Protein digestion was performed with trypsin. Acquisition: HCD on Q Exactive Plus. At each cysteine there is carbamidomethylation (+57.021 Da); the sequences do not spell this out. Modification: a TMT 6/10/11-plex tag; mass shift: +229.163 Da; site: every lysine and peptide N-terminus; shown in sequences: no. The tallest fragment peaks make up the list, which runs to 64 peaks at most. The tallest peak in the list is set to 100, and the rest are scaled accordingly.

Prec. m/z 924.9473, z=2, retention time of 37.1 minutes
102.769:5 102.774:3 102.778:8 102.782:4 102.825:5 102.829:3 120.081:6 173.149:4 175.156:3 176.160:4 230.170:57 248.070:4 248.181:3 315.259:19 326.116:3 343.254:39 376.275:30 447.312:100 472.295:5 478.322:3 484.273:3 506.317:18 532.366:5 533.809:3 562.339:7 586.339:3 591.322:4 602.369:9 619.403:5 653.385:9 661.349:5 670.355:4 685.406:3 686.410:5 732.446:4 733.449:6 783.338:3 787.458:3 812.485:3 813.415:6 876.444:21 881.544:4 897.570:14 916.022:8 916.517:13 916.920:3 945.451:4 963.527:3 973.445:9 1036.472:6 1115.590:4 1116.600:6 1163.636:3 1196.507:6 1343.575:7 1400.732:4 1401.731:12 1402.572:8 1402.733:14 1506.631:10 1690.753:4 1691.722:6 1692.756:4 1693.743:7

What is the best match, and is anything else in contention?
- IYFCCPGCDAK (99%)

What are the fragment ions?
y1+	376.28
y2+	447.31
y3+	562.34
y6+	876.44
y7+	1036.47
y8+	1196.51
y9+	1343.58
y10+	1506.63
b1+	343.25
b2+	506.32
b3+	653.39
b4+	813.42
b5+	973.45
b9+	1402.57
a1+	315.26
a2+	478.32
a5+	945.45
immonium F	120.08
tag ion	230.17

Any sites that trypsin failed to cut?
None were missed.

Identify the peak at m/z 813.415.
Peak at m/z 813.415, assigned b4+: the first 4 residues (IYFC), charge 1+.

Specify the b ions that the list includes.
b1, b2, b3, b4, b5 and b9.

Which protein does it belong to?
YHS domain-containing protein (DQK91_16950, A0A6P1ZDN8), residues 54 to 64.